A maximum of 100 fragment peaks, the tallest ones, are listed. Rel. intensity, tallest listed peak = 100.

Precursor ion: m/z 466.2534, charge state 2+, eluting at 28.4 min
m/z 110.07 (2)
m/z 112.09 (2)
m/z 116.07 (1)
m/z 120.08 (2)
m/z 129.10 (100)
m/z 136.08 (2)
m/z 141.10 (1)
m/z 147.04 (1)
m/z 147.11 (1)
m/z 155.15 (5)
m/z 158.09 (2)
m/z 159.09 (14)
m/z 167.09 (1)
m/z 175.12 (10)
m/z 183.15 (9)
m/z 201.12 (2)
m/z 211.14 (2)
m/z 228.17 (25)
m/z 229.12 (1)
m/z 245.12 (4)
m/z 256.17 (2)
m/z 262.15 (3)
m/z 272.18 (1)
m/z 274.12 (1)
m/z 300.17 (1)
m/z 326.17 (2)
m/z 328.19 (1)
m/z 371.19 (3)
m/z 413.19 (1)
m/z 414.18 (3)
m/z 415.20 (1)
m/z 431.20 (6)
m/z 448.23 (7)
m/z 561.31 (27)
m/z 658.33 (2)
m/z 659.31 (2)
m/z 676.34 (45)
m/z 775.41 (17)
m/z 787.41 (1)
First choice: [Carbamidomethyl]-VVDIWSR, probability 0.85
Formula: C42H66N12O12
Explained intensity: 89%
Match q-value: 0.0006
Precursor neutral mass: 930.492 Da
Explained peaks:
112.09,imm(R-NH3)
129.10,a1
158.09,y1-NH3
159.09,imm(W)
175.12,y1
201.12,int(DI-CO)
228.17,a2
229.12,int(DI)
245.12,y2-NH3
256.17,b2
262.15,y2
272.18,int(IW-CO)
274.12,int(WS)
300.17,int(IW)
328.19,int(VDI)
371.19,b3
415.20,int(DIW)
431.20,y3-NH3
448.23,y3
561.31,y4
658.33,y5-H2O
659.31,y5-NH3
676.34,y5
775.41,y6

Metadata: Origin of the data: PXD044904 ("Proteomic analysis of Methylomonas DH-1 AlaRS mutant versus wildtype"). The sample under study is from Methylomonas sp. The study asks why a single-point mutation (L219M) in alanyl-tRNA synthetase raises lactate tolerance in the methanotroph Methylomonas sp. DH-1. Whole-cell proteomes of strains carrying wild-type AlaRS or AlaRS L219M were compared under normal growth and lactate stress. The sample: strain: DH-1; material: cells; medium: nitrate mineral salts medium with 20% methane. Peptides were produced with trypsin as the protease. Mass spectrometer: Q Exactive Plus. Fragmentation method: HCD.